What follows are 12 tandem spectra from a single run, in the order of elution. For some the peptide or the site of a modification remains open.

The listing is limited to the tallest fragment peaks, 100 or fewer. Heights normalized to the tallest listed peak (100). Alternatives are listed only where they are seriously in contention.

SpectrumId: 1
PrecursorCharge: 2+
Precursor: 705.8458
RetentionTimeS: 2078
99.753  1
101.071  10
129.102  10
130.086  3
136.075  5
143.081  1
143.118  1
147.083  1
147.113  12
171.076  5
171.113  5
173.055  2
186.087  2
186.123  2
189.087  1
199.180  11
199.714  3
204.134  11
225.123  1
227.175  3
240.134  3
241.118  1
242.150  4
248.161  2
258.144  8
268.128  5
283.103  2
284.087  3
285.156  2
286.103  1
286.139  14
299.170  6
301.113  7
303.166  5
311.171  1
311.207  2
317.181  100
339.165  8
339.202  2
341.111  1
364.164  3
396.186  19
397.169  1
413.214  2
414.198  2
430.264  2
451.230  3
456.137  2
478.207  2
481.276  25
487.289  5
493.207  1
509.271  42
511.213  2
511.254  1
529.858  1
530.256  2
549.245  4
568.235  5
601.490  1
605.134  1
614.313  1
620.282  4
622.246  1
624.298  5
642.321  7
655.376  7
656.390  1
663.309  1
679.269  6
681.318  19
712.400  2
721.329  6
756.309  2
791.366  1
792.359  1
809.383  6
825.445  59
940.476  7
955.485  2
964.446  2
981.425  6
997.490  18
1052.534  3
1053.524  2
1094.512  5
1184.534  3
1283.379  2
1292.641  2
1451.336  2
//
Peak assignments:
immonium Q: 101.071
y1-H2O: 129.102
y1-NH3: 130.086
int P[Oxidation]G-CO: 143.081
int GL-CO: 143.118
y1: 147.113
int P[Oxidation]G: 171.076
int GL: 171.113
b2: 173.055
int QG: 186.087
y2-H2O: 186.123
y2: 204.134
int LQ: 242.150
a3: 258.144
b3-H2O: 268.128
int GDP[Oxidation]: 286.103
b3: 286.139
y3-H2O: 299.170
int QGD: 301.113
y3: 317.181
int P[Oxidation]GPA: 339.165
int PAGI: 339.202
b4-H2O: 396.186
b4-NH3: 397.169
b4: 414.198
y4: 430.264
y5: 487.289
int P[Oxidation]GPAGI: 509.271
b6-H2O: 568.235
y7: 655.376
y8: 712.400
b8: 756.309
y9: 825.445
y10: 940.476
b11: 981.425
y11: 997.490
b12: 1094.512
Hits:
#1 DGLQGDP[Oxidation]GPAGIP[Oxidation]GK | 0.90
Formula: C59H95N17O23 | Backbone bonds with an ion: 12 of 14 | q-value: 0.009 | Protein: Collagen IV NC1 domain-containing protein (A0A5K4EZW0) | Location: 358-372 | Neutral mass: 1409.677 Da

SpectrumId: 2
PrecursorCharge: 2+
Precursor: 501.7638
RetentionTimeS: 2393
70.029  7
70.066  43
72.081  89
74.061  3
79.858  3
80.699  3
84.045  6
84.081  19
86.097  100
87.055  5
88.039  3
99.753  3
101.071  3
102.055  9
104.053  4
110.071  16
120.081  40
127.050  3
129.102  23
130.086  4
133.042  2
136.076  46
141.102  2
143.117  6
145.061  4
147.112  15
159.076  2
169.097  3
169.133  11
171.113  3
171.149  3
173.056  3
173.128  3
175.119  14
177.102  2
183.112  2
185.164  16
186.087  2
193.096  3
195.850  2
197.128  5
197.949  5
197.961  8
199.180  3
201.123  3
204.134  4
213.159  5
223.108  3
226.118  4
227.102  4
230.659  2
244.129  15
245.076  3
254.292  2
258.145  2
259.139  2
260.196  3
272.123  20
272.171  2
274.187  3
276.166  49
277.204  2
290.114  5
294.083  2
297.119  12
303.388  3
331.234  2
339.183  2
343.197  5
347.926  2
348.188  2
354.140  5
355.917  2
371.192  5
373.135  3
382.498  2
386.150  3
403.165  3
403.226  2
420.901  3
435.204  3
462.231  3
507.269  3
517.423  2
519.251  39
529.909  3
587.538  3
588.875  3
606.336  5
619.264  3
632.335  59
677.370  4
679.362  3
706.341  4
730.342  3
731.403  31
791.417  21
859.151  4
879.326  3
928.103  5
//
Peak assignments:
immonium V: 72.081
immonium T: 74.061
immonium L/I: 86.097
a1: 88.039
int LG-CO: 143.117
a2: 145.061
int LG: 171.113
b2: 173.056
y1: 175.119
int VL-CO: 185.164
int VL: 213.159
a3: 244.129
y2-NH3: 259.139
b3: 272.123
y2: 276.166
a4: 343.197
b4: 371.192
y4: 462.231
y5: 519.251
y6: 632.335
y7: 731.403
Hits:
#1 N[Deamidated]GVVLGADTR | 0.98
Formula: C41H71N13O16 | Backbone bonds with an ion: 7 of 9 | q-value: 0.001 | Protein: Proteasome subunit beta (G4VSW3) | Location: 48-57 | Neutral mass: 1001.513 Da

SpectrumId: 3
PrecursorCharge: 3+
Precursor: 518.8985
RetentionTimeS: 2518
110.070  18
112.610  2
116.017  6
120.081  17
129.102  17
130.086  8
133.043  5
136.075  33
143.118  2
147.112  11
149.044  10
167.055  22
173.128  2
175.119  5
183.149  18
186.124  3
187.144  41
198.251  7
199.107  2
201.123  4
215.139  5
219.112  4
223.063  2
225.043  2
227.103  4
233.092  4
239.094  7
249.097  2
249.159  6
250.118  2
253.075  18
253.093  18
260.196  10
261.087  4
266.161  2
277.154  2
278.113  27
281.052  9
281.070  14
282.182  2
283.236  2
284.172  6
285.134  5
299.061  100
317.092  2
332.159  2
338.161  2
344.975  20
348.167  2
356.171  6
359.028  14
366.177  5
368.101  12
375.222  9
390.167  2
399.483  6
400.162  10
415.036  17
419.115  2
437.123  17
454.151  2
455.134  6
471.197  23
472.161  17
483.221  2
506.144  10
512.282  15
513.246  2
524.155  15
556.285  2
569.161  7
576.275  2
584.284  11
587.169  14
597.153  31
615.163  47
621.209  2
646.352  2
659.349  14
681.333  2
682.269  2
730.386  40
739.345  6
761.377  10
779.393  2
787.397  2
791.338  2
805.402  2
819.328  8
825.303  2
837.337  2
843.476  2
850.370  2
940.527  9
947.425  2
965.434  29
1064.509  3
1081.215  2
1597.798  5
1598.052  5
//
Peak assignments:
immonium H: 110.070
a1: 116.017
immonium F: 120.081
y1-H2O: 129.102
y1-NH3: 130.086
immonium C(cam): 133.043
y1: 147.112
a2: 253.075
y2: 260.196
b2: 281.070
int PIA: 282.182
int AFH: 356.171
int HDL: 366.177
b3: 368.101
y3: 375.222
int FHD: 400.162
b4-H2O: 437.123
b4: 455.134
int AFHD: 471.197
int HSSC[Carbamidomethyl]: 472.161
y4: 512.282
int FHDL: 513.246
a5: 587.169
b5-H2O: 597.153
b5: 615.163
y5: 659.349
int PIAFHD: 681.333
y6: 730.386
b7: 825.303
y7: 843.476
y8: 940.527
Hits:
#1 C[Pyro-carbamidomethyl]HSSC[Carbamidomethyl]PIAFHDLK | 0.75
#2 something else | 0.25
Neutral mass: 1553.674 Da

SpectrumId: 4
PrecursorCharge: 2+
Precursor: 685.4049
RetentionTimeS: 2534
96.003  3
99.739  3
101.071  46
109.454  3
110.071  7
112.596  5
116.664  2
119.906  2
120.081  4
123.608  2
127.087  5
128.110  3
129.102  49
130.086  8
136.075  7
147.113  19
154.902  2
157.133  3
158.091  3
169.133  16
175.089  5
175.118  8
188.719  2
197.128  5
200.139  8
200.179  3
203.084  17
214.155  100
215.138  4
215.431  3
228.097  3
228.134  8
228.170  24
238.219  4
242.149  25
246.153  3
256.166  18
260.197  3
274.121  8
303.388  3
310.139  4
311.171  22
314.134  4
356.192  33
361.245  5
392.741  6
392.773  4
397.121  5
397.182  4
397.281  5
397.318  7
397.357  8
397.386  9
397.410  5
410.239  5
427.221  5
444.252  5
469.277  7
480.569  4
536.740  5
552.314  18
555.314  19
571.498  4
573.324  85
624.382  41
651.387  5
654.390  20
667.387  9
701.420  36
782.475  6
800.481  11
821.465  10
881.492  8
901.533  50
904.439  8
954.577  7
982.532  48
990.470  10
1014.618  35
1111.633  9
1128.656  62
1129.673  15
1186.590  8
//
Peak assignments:
a1: 101.071
y1-H2O: 129.102
y1-NH3: 130.086
y1: 147.113
int LT-H2O: 197.128
int LN-CO: 200.139
a2: 214.155
int LT: 215.138
int LN: 228.134
int VK: 228.170
b2: 242.149
y2: 260.197
int PDT: 314.134
b3: 356.192
y3: 361.245
int PDTL: 427.221
b4: 469.277
b5-H2O: 552.314
y5-H2O: 555.314
y5: 573.324
b6-H2O: 651.387
y6: 701.420
y7-H2O: 782.475
y7: 800.481
y8: 901.533
y9: 1014.618
y10-NH3: 1111.633
y10: 1128.656
Hits:
#1 [Carbamidomethyl]-ALNLTVKPDTLK | 0.70
#2 something else | 0.30
Neutral mass: 1368.795 Da

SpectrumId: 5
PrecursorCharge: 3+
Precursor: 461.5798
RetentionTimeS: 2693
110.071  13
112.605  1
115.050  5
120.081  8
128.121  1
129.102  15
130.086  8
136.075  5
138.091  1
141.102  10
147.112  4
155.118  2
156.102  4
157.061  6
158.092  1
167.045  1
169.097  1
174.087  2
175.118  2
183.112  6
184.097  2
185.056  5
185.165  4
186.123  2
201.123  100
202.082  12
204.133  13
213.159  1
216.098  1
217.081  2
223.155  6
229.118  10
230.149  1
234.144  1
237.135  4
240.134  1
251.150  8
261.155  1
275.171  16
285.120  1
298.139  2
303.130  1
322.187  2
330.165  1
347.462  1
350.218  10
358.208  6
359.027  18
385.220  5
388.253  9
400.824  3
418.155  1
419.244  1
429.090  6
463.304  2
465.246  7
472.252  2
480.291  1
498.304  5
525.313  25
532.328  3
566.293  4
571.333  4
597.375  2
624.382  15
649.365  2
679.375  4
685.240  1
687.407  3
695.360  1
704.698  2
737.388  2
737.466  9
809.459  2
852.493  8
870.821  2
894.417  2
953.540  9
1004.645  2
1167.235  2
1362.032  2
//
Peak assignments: none made
Hits: unassigned
Neutral mass: 1381.718 Da

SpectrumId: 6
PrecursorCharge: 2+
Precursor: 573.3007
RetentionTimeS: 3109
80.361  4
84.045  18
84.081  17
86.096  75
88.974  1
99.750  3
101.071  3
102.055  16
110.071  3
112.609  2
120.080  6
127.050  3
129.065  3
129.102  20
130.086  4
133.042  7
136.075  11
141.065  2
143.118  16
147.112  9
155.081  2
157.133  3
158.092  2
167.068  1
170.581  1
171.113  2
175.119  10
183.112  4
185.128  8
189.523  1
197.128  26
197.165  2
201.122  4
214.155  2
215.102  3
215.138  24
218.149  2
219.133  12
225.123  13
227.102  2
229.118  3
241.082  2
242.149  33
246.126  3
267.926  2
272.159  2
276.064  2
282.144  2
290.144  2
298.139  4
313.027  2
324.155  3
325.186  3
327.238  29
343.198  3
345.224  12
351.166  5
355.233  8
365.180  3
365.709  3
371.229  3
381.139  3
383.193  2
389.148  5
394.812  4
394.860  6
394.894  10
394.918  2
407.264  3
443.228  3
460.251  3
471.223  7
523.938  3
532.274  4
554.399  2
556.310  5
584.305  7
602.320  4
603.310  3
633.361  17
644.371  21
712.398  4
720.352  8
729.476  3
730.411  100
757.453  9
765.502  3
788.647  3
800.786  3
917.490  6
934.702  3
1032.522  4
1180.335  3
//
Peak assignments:
immonium L/I: 86.096
immonium C(cam): 133.042
y1-NH3: 158.092
y1: 175.119
a2: 201.122
b2: 229.118
y3: 345.224
b3: 389.148
y4-NH3: 443.228
y4: 460.251
y5-NH3: 556.310
y6: 644.371
y7: 757.453
y8: 917.490
Hits:
#1 LN[Deamidated]C[Carbamidomethyl]LALDAVR | 0.90
Formula: C48H84N14O16S | Backbone bonds with an ion: 6 of 9 | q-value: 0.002 | Neutral mass: 1144.587 Da

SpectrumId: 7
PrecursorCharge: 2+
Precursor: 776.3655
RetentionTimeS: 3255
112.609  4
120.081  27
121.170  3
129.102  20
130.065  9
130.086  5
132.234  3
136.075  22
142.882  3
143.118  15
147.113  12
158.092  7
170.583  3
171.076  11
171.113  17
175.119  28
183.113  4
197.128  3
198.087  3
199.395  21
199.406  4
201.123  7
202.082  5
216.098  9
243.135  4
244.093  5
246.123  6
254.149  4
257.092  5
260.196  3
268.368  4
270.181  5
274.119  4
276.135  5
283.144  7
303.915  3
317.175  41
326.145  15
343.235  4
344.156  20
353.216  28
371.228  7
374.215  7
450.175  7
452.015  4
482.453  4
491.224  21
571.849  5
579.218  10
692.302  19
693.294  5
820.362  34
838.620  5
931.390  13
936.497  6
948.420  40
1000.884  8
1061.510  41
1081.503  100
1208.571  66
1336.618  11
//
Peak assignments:
immonium F: 120.081
y1-NH3: 158.092
y1: 175.119
b2-H2O: 198.087
b2: 216.098
int LE: 243.135
int QF: 276.135
b3-H2O: 326.145
b3: 344.156
y3: 450.175
b4: 491.224
y4: 579.218
y5: 692.302
y6: 820.362
y7-NH3: 931.390
y7: 948.420
y8: 1061.510
y9: 1208.571
y10: 1336.618
Hits:
#1 [Carbamidomethyl]-ASQFLQQLEC[Carbamidomethyl]DR | 0.65
#2 something else | 0.35
Neutral mass: 1550.716 Da

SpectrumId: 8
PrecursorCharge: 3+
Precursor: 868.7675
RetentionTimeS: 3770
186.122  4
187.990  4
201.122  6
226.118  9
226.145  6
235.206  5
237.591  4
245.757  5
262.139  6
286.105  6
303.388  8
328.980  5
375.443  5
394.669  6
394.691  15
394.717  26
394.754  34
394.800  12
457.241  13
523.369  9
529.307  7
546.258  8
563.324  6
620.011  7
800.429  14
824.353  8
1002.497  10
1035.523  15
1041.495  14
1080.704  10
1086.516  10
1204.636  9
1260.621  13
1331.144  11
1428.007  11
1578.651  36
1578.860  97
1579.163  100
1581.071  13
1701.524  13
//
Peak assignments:
b1: 186.122
y2: 262.139
b4: 457.241
b7: 800.429
b9: 1002.497
b10-NH3: 1086.516
y11: 1260.621
Hits:
#1 [Carbamidomethyl]-KVGDPFVSDTIQGPQIDNVQFDK | 0.40
#2 something else | 0.60
Neutral mass: 2603.281 Da

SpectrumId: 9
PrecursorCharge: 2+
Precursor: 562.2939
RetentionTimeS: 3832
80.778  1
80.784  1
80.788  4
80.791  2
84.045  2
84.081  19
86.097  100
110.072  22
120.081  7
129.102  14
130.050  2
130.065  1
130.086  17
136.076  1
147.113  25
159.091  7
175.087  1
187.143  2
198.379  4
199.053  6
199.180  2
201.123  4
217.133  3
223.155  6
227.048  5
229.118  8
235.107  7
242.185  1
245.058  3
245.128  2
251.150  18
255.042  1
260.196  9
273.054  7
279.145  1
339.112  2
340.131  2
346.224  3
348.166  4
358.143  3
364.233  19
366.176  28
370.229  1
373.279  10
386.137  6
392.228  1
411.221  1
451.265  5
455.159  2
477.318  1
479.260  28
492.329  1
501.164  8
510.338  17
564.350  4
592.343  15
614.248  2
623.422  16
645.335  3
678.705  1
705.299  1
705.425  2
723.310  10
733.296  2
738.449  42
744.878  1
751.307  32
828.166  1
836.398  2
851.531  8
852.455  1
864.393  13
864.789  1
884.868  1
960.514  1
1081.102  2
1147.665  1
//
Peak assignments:
immonium E-H2O: 84.045
immonium K-NH3: 84.081
immonium L/I: 86.097
immonium H: 110.072
y1-H2O: 129.102
y1-NH3: 130.086
y1: 147.113
int ID-CO: 201.123
int LH-CO: 223.155
int ID: 229.118
y2-H2O: 242.185
a2: 245.058
int LH: 251.150
b2-H2O: 255.042
y2: 260.196
b2: 273.054
a3: 358.143
int LHL: 364.233
int DLH: 366.176
y3: 373.279
b3: 386.137
int LHLI: 477.318
int IDLH: 479.260
y4-H2O: 492.329
b4: 501.164
y4: 510.338
b5: 614.248
y5: 623.422
a6: 723.310
b6-H2O: 733.296
y6: 738.449
b6: 751.307
a7: 836.398
y7: 851.531
b7: 864.393
Hits:
#1 C[Pyro-carbamidomethyl]EIDLHLIK | 0.75
#2 something else | 0.25
Neutral mass: 1122.573 Da

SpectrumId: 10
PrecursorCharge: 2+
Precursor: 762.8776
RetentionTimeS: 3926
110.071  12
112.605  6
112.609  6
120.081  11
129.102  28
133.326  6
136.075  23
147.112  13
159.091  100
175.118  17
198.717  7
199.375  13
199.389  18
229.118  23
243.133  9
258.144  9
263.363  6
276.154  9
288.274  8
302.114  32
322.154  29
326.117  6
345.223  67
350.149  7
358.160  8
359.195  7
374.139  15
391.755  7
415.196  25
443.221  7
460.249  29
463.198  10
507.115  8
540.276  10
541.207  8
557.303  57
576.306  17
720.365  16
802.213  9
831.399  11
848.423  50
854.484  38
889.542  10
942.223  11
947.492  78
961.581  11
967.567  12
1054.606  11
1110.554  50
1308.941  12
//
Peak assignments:
immonium Y: 136.075
immonium W: 159.091
y1: 175.118
b2: 229.118
int DW: 302.114
int WY-CO: 322.154
y3: 345.223
int WY: 350.149
b3: 415.196
y4-NH3: 443.221
y4: 460.249
y5-NH3: 540.276
y5: 557.303
y6: 720.365
y7-NH3: 831.399
y7: 848.423
y8: 947.492
y9: 1110.554
Hits:
#1 IDWYVQYPN[Deamidated]GIR | 0.98
Formula: C72H101N17O20 | Backbone bonds with an ion: 9 of 11 | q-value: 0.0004 | Neutral mass: 1523.741 Da

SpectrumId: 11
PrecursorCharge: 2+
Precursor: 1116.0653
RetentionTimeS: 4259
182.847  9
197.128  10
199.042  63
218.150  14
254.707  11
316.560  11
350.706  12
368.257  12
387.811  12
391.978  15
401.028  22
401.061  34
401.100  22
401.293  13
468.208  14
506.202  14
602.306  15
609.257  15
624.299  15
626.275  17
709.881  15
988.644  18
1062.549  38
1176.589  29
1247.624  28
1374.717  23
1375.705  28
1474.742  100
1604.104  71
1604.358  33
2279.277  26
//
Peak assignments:
y2: 218.150
y6: 624.299
b6-H2O: 626.275
y10: 1062.549
y11: 1176.589
y12: 1247.624
y14: 1474.742
Hits:
#1 GTLEDQIVQANPVLEAYGN[Deamidated]AK | 0.85
#2 something else | 0.15
Formula: C97H155N25O35 | Backbone bonds with an ion: 6 of 20 | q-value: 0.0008 | Neutral mass: 2230.116 Da

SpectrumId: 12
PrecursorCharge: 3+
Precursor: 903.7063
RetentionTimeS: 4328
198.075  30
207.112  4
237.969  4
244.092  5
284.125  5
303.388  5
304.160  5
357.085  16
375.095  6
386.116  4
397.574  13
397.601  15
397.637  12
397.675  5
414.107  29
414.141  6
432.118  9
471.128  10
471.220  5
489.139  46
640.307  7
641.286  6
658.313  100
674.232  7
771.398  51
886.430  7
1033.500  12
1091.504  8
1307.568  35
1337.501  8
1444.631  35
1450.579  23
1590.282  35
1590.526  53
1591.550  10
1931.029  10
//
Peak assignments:
int DQ: 244.092
y2: 304.160
b4-H2O: 357.085
b4: 375.095
b5-H2O: 414.107
b5: 432.118
b6-H2O: 471.128
b6: 489.139
y5-H2O: 640.307
y5-NH3: 641.286
y5: 658.313
y6: 771.398
y7: 886.430
y8: 1033.500
y10: 1307.568
y11: 1444.631
Hits:
#1 C[Pyro-carbamidomethyl]SGSGGISFDQWHNC[Carbamidomethyl]FDIPQEER | 0.35
#2 something else | 0.65
Neutral mass: 2708.097 Da

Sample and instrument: The sample under study is from Schistosoma mansoni. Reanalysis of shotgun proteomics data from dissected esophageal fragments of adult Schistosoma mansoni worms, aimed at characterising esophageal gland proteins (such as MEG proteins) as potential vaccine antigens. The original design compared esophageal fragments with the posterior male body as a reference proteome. The proteins were cleaved with trypsin. Instrument for these spectra: Q Exactive HF.